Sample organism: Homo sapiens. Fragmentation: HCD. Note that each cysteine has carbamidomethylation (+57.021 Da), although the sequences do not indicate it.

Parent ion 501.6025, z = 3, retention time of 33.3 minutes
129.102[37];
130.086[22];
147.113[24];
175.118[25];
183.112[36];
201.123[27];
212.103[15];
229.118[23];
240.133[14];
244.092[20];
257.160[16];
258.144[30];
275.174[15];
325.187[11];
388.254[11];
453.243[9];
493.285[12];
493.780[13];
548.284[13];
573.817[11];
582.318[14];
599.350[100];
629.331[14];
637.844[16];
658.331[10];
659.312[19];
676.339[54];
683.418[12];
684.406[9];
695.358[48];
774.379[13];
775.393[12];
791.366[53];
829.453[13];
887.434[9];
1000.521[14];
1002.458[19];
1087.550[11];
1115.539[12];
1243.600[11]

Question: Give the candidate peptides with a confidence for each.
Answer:
- IDQYLRDPNLQK	98%

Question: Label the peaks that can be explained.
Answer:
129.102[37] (y1-H2O);
130.086[22] (y1-NH3);
147.113[24] (y1);
175.118[25] (n/a);
183.112[36] (n/a);
201.123[27] (a2);
212.103[15] (int PN);
229.118[23] (b2);
240.133[14] (n/a);
244.092[20] (int DQ);
257.160[16] (y2-H2O);
258.144[30] (y2-NH3);
275.174[15] (y2);
325.187[11] (int PNL);
388.254[11] (y3);
453.243[9] (int PNLQ);
493.285[12] (n/a);
493.780[13] (n/a);
548.284[13] (int YLRD);
573.817[11] (y9²⁺);
582.318[14] (y5-NH3);
599.350[100] (y5);
629.331[14] (y10-NH3²⁺);
637.844[16] (y10²⁺);
658.331[10] (n/a);
659.312[19] (n/a);
676.339[54] (n/a);
683.418[12] (n/a);
684.406[9] (n/a);
695.358[48] (y11²⁺);
774.379[13] (n/a);
775.393[12] (n/a);
791.366[53] (n/a);
829.453[13] (n/a);
887.434[9] (n/a);
1000.521[14] (n/a);
1002.458[19] (n/a);
1087.550[11] (a9);
1115.539[12] (b9);
1243.600[11] (n/a)

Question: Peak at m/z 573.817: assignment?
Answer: The m/z 573.817 peak is y9²⁺, meaning the last 9 residues (YLRDPNLQK), charge 2+.

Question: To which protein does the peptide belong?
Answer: Acyl-coenzyme A thioesterase 8 (ACOT8, O14734), residues 158 to 169.

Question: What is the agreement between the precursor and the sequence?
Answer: Calc. m/z 501.6036, error -2.1 ppm.

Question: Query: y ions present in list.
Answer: y1, y2, y3, y5, y9, y10 and y11.